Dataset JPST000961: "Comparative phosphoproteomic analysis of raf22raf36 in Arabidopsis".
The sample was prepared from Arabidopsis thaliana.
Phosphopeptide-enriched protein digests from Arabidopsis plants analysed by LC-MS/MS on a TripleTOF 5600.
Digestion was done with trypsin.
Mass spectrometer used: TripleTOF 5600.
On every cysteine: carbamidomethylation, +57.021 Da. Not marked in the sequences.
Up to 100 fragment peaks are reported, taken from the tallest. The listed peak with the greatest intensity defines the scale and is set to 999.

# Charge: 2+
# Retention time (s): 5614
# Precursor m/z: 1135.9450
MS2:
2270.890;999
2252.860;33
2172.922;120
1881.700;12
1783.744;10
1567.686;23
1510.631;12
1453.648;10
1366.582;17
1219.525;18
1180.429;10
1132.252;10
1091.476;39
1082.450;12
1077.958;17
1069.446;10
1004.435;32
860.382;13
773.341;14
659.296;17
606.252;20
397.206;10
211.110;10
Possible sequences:
1) SGSSAS[Phospho]FGGSFQSGSSNFDSYK (confidence 0.65)
2) S[Phospho]GSSASFGGSFQSGSSNFDSYK (confidence 0.15)
3) SGSS[Phospho]ASFGGSFQSGSSNFDSYK (confidence 0.10)
4) SGS[Phospho]SASFGGSFQSGSSNFDSYK (confidence 0.10)
The site of the modification is ambiguous.
Observed mass: 2269.875 Da
Fragment ions for the first candidate:
ion	m/z
y3	397.206
b7-H3PO4	606.252
y5	659.296
y6	773.341
y7	860.382
y9	1004.435
b12-H3PO4	1082.450
y10	1091.476
b12	1180.429
y11	1219.525
y12	1366.582
y13	1453.648
y14	1510.631
y15	1567.686
y17-H3PO4	1783.744
y17	1881.700
prec	2270.890